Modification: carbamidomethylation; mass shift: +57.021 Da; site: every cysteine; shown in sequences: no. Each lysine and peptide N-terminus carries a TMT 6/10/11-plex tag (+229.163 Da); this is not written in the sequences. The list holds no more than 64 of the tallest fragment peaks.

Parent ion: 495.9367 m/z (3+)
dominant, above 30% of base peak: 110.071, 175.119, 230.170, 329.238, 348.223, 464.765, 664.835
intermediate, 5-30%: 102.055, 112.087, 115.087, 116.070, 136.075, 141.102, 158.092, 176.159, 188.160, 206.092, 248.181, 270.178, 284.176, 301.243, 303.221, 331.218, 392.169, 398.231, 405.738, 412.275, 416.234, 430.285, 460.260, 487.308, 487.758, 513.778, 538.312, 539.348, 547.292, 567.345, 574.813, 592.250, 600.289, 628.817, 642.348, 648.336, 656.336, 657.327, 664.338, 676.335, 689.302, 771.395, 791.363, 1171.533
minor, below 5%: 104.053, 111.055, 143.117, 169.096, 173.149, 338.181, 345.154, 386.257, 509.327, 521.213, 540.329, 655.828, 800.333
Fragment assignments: 102.055 imm E, 112.087 imm R-NH3, 136.075 imm Y, 158.092 y1-NH3, 175.119 y1, 230.170 tag ion, 303.221 a1, 331.218 b1, 338.181 y2, 348.223 y3++, 405.738 y4++, 460.260 b2, 513.778 y6++, 547.292 b3, 574.813 b6++, 648.336 a4, 676.335 b4, 791.363 b5
Ranking: {"TESEDKYR": "secure"}
Formula: C58[13C]8H106N14[15N]2O22
Intensity explained: 40%
Neutral mass: 1484.788 Da
Residues the ladder does not order: none

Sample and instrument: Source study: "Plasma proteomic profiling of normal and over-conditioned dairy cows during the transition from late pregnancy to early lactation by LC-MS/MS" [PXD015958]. The analysed material came from Bos taurus. Digestion of the proteins employed trypsin. Instrument = Q Exactive Plus.